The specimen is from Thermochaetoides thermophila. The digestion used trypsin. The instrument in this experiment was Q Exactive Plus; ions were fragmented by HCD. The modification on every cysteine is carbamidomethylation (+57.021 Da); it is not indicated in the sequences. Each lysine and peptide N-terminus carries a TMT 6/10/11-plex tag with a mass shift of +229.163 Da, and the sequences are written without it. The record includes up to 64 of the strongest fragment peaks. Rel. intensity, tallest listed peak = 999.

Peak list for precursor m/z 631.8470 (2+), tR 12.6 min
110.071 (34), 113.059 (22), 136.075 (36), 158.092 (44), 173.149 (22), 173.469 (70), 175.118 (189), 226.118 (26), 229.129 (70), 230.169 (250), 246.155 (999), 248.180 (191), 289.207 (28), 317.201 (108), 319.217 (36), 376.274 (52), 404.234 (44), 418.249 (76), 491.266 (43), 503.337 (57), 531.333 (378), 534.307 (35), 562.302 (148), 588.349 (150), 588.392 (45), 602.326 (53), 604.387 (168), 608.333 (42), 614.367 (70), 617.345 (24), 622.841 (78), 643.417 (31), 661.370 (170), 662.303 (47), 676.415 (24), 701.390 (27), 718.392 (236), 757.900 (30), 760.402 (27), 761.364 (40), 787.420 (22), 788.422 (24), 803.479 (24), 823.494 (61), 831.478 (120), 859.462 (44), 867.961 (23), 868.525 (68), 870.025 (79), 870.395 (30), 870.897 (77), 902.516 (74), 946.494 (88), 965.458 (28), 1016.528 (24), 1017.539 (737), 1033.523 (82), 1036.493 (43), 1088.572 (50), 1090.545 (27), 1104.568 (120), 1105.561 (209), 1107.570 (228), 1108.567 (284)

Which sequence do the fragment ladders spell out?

The neutral mass calculated from the precursor m/z 631.8470 and charge 2+ is 1261.679 Da.

y series read C-terminus first; origin at water plus a proton (19.018):
y1 175.118: +156.100 = R
y2 246.155: +71.037 = A
y? 602.326: +356.171 = an open gap
y? 701.390: +99.064 = V
y? 859.462: +158.072 = possibly A + S, or G + T
y? 946.494: +87.032 = S
Last y -> MH+ (whole peptide): 316.19 = S with the terminal +229.16

With a proton (1.007) as the starting point, the b ladder from the N-terminus reads:
b1 317.201: +316.194 = S with the terminal +229.16
b2 404.234: +87.033 = S
b3 491.266: +87.032 = S
b4 562.302: +71.036 = A
b5 661.370: +99.068 = V
b6 718.392: +57.022 = G
b7 831.478: +113.086 = L/I
b8 902.516: +71.038 = A
b9 1017.539: +115.023 = D
b10 1088.572: +71.033 = A
Whole peptide (MH+, less water) minus the last b ion: 156.10 = R

Record: peptide SSSAVGLADAR, matched; mass 1261.683 Da, calculated. Note that the steps do not separate L from I.

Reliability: secure
Fragment matches: [(246.155, "y2"), (1017.539, "b9"), (230.169, "whole tag"), (718.392, "b6"), (175.118, "y1"), (661.370, "b5"), (562.302, "b4"), (831.478, "b7"), (317.201, "b1"), (946.494, "y10"), (622.841, "p-H2O++"), (902.516, "b8"), (229.129, "y2-NH3"), (602.326, "y6"), (1088.572, "b10"), (404.234, "b2"), (158.092, "y1-NH3"), (859.462, "y9"), (491.266, "b3"), (534.307, "a4"), (289.207, "a1"), (701.390, "y7"), (803.479, "a7")]